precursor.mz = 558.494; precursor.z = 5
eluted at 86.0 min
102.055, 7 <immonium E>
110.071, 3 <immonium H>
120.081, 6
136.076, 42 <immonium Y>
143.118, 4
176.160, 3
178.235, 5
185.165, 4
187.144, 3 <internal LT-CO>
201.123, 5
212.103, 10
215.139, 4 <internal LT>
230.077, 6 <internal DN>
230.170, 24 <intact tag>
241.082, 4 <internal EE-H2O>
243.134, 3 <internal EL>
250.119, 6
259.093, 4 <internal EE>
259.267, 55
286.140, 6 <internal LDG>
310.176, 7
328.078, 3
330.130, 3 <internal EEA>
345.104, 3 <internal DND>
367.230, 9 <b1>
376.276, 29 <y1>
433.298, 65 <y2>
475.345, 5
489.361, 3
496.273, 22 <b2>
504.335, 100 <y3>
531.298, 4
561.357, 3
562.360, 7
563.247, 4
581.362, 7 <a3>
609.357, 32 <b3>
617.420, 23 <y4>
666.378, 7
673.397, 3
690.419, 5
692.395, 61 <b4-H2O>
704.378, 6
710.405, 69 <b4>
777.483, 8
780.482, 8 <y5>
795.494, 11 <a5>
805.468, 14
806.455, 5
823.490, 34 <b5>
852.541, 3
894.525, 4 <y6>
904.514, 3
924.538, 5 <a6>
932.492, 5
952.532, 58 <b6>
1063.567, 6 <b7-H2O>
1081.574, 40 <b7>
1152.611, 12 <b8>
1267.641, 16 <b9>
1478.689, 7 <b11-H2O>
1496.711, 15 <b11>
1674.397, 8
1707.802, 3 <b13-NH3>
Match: (tmt)-HELTIEEADNDLDGLNYLAGK(tmt)
Match confidence: 99%
Modified residues: a TMT 6/10/11-plex tag on the N-terminus and a TMT 6/10/11-plex tag on K21
Formula: C116[13C]8H196N28[15N]2O42
Calculated mass: 2787.4332 Da
Share of listed intensity explained: 79%
Cleavages seen: 16 of 20
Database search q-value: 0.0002
Protein: Glucose-6-phosphate isomerase (pgi, P80860)

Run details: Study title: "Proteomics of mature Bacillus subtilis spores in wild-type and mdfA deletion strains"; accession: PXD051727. Sample species: Bacillus subtilis PY79. Sample conditions: strain: PY79; material: mature spores; extract: high pH reversed-phase peptide fraction; fraction: 2. Digestion protease: trypsin. Mass spectrometer: Orbitrap Fusion.